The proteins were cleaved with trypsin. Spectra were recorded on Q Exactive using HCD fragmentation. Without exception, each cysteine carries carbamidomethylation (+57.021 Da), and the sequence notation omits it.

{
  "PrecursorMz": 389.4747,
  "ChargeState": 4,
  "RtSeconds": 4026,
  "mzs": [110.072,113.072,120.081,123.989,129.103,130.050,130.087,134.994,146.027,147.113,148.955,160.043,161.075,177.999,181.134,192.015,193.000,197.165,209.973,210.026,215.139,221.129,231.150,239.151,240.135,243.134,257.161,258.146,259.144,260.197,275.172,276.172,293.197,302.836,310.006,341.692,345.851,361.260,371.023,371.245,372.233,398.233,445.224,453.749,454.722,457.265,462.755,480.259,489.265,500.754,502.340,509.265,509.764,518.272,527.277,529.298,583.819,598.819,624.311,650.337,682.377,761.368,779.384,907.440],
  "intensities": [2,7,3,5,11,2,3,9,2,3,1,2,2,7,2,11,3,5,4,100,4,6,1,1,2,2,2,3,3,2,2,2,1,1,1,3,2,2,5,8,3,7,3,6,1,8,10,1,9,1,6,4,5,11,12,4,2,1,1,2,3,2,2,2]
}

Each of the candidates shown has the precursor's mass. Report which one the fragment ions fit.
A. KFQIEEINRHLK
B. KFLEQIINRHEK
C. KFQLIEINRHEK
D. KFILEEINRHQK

Candidate D.

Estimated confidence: near certain, 99%
Ions assigned: y8^2 = 527.277, y8-H2O^2 = 518.272, y1-H2O = 129.103, y7^2 = 462.755, b3-H2O = 371.245, y6^2 = 398.233, b4 = 502.340, y7-H2O^2 = 453.749, y1 = 147.113, y1-NH3 = 130.087, y5 = 682.377, b2-NH3 = 259.144, imm. F = 120.081, b3-NH3 = 372.233, y2-NH3 = 258.146, y5^2 = 341.692, y9^2 = 583.819, y2-H2O = 257.161, a3 = 361.260, imm. H = 110.072, b2 = 276.172, y2 = 275.172